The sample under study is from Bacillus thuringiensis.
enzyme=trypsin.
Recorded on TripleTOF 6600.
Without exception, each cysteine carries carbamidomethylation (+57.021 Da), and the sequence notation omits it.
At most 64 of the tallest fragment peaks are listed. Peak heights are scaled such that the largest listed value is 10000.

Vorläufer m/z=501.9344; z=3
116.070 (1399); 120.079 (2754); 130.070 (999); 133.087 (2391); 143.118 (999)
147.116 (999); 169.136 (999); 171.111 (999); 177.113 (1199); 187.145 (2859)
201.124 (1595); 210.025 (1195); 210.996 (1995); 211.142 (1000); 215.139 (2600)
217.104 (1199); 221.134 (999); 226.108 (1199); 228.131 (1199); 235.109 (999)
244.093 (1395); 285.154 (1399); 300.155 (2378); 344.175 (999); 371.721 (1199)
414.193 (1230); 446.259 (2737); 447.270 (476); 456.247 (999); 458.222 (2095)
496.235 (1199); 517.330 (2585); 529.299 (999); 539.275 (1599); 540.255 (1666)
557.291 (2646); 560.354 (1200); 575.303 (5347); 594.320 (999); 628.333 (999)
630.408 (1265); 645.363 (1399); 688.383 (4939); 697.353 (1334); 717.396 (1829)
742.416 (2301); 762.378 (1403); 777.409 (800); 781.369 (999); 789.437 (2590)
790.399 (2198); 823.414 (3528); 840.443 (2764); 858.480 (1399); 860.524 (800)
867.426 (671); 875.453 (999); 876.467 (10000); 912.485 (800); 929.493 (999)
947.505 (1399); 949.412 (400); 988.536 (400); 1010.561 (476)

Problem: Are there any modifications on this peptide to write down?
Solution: No modifications to list.

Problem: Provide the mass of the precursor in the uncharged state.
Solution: The expression (m/z − 1.00728) × 3 evaluates to 1502.781 Da.

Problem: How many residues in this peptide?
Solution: The peptide has 14 residues.

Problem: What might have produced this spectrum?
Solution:
1. TLENVASTLEGLEK - 99%

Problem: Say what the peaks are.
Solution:
- y4+, 446.259
- y5+, 575.303
- y6+, 688.383
- y7+, 789.437
- y8+, 876.467
- y9+, 947.505
- b2+, 215.139
- b3+, 344.175
- b4+, 458.222
- b5+, 557.291
- b6+, 628.333
- b9+, 929.493
- y2-NH3++, 130.070
- b5-H2O+, 539.275
- b7-H2O+, 697.353
- a2+, 187.145
- a5+, 529.299
- int(VA-CO), 143.118
- int(VA), 171.111
- int(EN), 244.093
- int(NVA), 285.154
- int(LEG), 300.155
- int(LENV), 456.247

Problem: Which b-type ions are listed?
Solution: b2, b3, b4, b5, b6 and b9.

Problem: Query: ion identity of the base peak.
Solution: Ion: y8+. m/z: 876.467. Corresponds to the last 8 residues (STLEGLEK), charge 1+.